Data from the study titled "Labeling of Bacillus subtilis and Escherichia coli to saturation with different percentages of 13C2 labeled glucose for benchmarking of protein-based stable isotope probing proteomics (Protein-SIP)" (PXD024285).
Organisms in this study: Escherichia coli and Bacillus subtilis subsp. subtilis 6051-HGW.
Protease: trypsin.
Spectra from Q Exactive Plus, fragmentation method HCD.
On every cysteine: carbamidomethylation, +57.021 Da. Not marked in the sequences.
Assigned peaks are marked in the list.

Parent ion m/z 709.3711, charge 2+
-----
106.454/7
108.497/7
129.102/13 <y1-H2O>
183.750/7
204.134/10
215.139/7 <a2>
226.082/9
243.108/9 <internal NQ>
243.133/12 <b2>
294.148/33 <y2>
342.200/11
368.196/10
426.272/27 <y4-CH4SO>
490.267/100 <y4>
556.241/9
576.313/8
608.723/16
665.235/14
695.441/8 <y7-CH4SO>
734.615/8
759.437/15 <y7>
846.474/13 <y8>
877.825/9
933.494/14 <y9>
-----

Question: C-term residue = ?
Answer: Lysine [K].

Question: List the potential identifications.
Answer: IENQSSGVIPVM(ox)K (confidence 0.99)

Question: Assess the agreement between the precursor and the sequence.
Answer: Calculation gives m/z 709.3714, hence an error of -0.4 ppm.

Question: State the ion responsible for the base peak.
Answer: The peak at m/z 490.267 is y4: the last 4 residues (PVMK), charge 1+.